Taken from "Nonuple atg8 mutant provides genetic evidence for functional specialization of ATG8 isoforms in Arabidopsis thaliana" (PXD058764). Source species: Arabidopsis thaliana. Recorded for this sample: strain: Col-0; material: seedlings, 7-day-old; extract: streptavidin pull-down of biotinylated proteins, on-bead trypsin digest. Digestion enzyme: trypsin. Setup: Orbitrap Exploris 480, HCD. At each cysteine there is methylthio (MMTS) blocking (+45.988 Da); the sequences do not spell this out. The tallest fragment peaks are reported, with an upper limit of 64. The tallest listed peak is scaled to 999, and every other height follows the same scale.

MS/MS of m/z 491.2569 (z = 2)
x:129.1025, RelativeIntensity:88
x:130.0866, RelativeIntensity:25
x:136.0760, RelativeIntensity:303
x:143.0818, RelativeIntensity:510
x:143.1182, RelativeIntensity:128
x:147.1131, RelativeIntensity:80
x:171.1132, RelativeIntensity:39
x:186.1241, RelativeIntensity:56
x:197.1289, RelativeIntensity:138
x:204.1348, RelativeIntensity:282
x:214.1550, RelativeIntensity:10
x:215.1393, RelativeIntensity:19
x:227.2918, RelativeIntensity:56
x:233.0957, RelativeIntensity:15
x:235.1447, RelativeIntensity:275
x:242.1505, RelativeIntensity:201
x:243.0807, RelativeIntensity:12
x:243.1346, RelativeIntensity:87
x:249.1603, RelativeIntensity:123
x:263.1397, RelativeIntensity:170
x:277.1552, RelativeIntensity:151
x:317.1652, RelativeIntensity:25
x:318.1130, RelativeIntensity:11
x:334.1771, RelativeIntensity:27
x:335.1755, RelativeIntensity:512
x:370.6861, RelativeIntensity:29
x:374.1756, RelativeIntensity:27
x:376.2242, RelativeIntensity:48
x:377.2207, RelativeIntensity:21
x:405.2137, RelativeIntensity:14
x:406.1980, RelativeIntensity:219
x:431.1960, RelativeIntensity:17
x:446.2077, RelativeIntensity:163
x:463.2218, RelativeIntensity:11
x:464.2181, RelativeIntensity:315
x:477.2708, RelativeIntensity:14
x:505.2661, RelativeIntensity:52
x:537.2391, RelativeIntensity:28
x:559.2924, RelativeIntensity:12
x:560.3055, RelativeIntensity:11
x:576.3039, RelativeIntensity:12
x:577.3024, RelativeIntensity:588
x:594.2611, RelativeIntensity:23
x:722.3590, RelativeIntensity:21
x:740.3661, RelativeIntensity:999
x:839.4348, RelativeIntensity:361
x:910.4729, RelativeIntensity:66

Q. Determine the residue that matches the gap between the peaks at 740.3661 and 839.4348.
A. That is a gap of 99.0687, so it matches valine (V) (residue mass 99.0684).

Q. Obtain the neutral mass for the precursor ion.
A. 980.499 Da; that is (m/z − 1.00728) times 2.

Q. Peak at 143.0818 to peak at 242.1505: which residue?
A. Spacing 99.0687 -> valine (V), residue mass 99.0684.

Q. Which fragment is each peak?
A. y6 740.3661, y5 577.3024, y3 335.1755, b2 143.0818, y7 839.4348, y4 464.2181, immonium Y 136.0760, y2 204.1348, internal VY-28 235.1447, internal YLE 406.1980, b3 242.1505, internal VY 263.1397, y4-18 446.2077, internal YL 277.1552, internal AV-28 143.1182, internal YL-28 249.1603, y1-18 129.1025, internal LE 243.1346, y1 147.1131, y8 910.4729, y2-18 186.1241, internal VYLE 505.2661, internal VYL 376.2242, internal AV 171.1132, y6^2 370.6861, internal YLEM 537.2391, internal LEM 374.1756, internal AVY 334.1771, y3-18 317.1652, y1-17 130.0866, y6-18 722.3590, a4 377.2207, internal LE-28 215.1393, internal LEMG 431.1960, b4 405.2137, y5-18 559.2924, internal EMG 318.1130, a3 214.1550

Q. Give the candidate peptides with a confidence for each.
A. AAVYLEMGK (very high, 99%)

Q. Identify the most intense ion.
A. The signal at m/z 740.3661 is annotated y6: the last 6 residues (YLEMGK), charge 1+.